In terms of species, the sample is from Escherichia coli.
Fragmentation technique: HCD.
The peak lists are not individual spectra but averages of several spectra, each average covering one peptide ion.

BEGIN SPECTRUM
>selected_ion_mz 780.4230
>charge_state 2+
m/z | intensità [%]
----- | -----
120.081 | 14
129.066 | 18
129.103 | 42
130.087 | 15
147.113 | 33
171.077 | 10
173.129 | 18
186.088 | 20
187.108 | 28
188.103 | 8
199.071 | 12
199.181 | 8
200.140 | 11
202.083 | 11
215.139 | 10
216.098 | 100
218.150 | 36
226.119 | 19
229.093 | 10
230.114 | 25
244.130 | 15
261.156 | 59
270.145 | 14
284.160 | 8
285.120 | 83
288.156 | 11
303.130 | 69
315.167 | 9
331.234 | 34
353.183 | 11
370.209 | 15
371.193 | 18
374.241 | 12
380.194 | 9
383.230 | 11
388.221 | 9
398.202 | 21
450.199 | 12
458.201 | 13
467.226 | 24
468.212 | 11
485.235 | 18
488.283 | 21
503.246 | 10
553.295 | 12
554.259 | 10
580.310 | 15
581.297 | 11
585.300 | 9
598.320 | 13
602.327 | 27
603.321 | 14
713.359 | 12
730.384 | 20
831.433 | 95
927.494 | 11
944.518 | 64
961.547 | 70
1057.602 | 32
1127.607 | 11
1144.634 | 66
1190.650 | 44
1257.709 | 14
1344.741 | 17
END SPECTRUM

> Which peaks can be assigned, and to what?
* 147.113 = y1
* 261.156 = y2
* 374.241 = y3
* 488.283 = y4
* 602.327 = y5
* 730.384 = y6
* 831.433 = y7
* 944.518 = y8
* 1057.602 = y9
* 1144.634 = y10
* 1257.709 = y11
* 1344.741 = y12
* 216.098 = b2
* 303.130 = b3
* 503.246 = b5
* 129.103 = y1-H2O
* 130.087 = y1-NH3
* 244.130 = y2-NH3
* 585.300 = y5-NH3
* 713.359 = y6-NH3
* 927.494 = y8-NH3
* 1127.607 = y10-NH3
* 199.071 = b2-NH3
* 285.120 = b3-H2O
* 398.202 = b4-H2O
* 485.235 = b5-H2O
* 598.320 = b6-H2O
* 188.103 = a2
* 202.083 = internal NS
* 215.139 = internal IT
* 229.093 = internal NN
* 230.114 = internal TQ
* 270.145 = internal SLS-H2O
* 288.156 = internal SLS
* 315.167 = internal NSL
* 458.201 = internal TQNN
* 603.321 = y5 13C

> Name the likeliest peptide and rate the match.
TNSLSLITQNNINK (99%)